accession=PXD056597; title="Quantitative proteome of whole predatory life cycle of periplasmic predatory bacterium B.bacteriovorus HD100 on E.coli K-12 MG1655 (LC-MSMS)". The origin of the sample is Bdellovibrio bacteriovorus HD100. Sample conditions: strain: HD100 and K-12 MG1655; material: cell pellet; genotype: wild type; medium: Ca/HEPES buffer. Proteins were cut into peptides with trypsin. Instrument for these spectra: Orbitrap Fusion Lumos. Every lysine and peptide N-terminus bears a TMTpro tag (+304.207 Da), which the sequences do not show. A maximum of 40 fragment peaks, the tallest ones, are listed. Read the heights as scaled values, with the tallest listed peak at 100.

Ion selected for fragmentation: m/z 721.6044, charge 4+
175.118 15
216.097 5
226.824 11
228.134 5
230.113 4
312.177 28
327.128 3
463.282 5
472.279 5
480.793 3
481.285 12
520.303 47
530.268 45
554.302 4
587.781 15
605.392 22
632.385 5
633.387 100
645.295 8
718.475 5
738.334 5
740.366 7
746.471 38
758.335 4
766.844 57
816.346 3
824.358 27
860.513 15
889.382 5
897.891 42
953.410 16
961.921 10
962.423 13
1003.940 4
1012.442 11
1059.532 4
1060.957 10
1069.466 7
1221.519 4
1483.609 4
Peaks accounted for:
mz,ion
175.118,y1
216.097,NT internal
228.134,LN internal
230.113,TQ internal
312.177,y2
463.282,b2
520.303,b3
530.268,y8^2+
554.302,y4
587.781,y9^2+
605.392,a4
633.387,b4
645.295,y10^2+
718.475,a5
738.334,y11^2+
740.366,y6
746.471,b5
758.335,y12-17^2+
766.844,y12^2+
824.358,y13^2+
860.513,b6
889.382,y14-17^2+
897.891,y14^2+
953.410,y15-17^2+
961.921,y15^2+
962.423,y15^2+ iso1
1003.940,y16-17^2+
1012.442,y16^2+
1059.532,y8
1060.957,y17-17^2+
1069.466,y17^2+
Proposed sequence: GTGLLNTQFDGWDDYRGEIEHR
Certainty: 0.99
Elemental formula: C120[13C]7H188N34[15N]2O41
Calculated mass: 2882.3908 Da
Matched intensity: 92%
Bonds covered: 17 of 21
Protein match: Large ribosomal subunit assembly factor BipA (typA, Q6MRF0)
Organism: Bdellovibrio bacteriovorus
Observed mass: 2882.388 Da